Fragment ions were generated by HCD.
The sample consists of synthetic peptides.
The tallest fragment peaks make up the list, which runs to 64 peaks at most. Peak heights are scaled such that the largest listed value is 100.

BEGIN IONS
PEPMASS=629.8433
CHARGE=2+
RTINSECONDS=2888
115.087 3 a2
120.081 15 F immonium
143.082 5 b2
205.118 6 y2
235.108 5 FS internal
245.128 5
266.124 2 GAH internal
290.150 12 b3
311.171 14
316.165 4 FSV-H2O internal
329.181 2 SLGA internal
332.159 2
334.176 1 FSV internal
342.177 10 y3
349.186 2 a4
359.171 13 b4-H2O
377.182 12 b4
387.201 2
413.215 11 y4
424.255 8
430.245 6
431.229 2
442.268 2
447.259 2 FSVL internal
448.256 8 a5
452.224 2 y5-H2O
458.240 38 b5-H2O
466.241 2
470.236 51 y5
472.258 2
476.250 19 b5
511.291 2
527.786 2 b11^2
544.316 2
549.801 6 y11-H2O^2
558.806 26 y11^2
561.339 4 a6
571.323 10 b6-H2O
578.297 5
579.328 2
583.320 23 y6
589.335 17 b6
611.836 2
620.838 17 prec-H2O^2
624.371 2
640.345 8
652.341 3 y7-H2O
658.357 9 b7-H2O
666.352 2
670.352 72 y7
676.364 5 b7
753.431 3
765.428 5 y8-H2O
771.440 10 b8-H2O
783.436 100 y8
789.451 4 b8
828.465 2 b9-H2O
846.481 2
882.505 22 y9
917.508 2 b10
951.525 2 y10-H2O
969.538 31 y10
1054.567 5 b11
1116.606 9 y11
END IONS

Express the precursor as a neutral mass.
1257.672 Da, calculated as (m/z − 1.00728) × 2.

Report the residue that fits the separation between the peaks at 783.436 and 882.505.
The separation is 99.069, consistent with valine (V) at residue mass 99.068.

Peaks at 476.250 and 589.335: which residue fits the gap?
Measured gap 113.085 versus residue mass 113.084: a match to leucine or isoleucine (L/I).

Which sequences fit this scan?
{"AAFSVLSLGAHSV": 0.99}

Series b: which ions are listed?
b2, b3, b4, b5, b6, b7, b8, b10 and b11.

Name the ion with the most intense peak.
At m/z 783.436: y8, corresponding to the last 8 residues (LSLGAHSV), charge 1+.